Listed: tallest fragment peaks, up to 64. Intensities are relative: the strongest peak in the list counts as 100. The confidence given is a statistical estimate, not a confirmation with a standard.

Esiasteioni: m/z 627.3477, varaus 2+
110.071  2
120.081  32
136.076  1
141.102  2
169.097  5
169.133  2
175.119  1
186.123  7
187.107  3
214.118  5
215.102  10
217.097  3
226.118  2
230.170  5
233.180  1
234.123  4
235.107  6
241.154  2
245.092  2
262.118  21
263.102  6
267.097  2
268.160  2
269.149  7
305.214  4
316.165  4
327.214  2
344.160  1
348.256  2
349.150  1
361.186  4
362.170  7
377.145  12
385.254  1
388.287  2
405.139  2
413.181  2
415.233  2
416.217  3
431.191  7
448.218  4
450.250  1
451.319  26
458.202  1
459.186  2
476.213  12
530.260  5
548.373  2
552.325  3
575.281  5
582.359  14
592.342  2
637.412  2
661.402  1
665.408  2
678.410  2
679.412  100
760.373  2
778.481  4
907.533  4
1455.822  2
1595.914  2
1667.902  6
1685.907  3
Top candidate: VDFNVPMK(tmtpro)
Match probability: 99%
Modifications: a TMTpro tag on K8
Chemical formula: C51[13C]7H93N11[15N]2O15S
Theoretical neutral mass: 1252.6810 Da
Precursor error: -0.1 ppm
Matched intensity: 74%
Bonds covered: 6 of 7
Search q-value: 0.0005
Fragment annotation: 451.319 -> y1, 582.359 -> y2, 679.412 -> y3, 778.481 -> y4, 215.102 -> b2, 362.170 -> b3, 476.213 -> b4, 575.281 -> b5, 661.402 -> y3-H2O, 344.160 -> b3-H2O, 458.202 -> b4-H2O, 459.186 -> b4-NH3, 187.107 -> a2, 448.218 -> a4, 186.123 -> internal NV-CO, 214.118 -> internal NV, 234.123 -> internal FN-CO, 235.107 -> internal DF-CO, 262.118 -> internal FN, 263.102 -> internal DF, 361.186 -> internal FNV, 377.145 -> internal DFN, 120.081 -> imm. F, 305.214 -> intact tag

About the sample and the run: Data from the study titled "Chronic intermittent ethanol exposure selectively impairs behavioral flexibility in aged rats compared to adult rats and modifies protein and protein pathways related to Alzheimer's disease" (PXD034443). The sample was prepared from Rattus norvegicus. Recorded for this sample: material: hippocampus; time: aged (70 weeks old at start); extract: phosphopeptide enrichment; tmt mix: ethanol gavage and water gavage rats; fraction: 4. Proteins were digested with trypsin. Instrument | Q Exactive HF.